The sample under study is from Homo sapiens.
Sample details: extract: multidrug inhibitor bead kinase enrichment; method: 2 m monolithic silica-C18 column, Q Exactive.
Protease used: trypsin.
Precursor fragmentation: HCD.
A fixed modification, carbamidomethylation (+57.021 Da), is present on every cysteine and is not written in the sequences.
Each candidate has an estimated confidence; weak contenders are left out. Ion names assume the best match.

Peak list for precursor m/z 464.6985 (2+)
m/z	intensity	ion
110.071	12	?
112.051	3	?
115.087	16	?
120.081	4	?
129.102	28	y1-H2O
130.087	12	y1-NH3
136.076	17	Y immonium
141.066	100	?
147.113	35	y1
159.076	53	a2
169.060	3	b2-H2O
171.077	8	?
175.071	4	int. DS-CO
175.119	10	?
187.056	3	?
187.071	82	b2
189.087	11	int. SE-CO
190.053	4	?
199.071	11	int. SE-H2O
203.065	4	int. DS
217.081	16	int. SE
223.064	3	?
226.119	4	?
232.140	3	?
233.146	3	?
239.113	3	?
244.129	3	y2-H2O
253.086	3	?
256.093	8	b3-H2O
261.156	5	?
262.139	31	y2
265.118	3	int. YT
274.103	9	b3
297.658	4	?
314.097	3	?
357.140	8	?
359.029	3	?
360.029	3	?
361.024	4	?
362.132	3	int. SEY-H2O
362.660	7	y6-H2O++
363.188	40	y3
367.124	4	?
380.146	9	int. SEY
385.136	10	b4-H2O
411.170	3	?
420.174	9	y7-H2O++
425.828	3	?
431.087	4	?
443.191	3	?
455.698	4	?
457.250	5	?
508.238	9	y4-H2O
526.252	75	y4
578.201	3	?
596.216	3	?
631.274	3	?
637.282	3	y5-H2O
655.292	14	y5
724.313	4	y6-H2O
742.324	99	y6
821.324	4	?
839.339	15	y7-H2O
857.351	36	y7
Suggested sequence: ADSEYTDK [firm]
Mods: none
Formula: C38H57N9O18
Mass error: +0.3 ppm
Cleavages seen: 7 of 7
Organism: Homo sapiens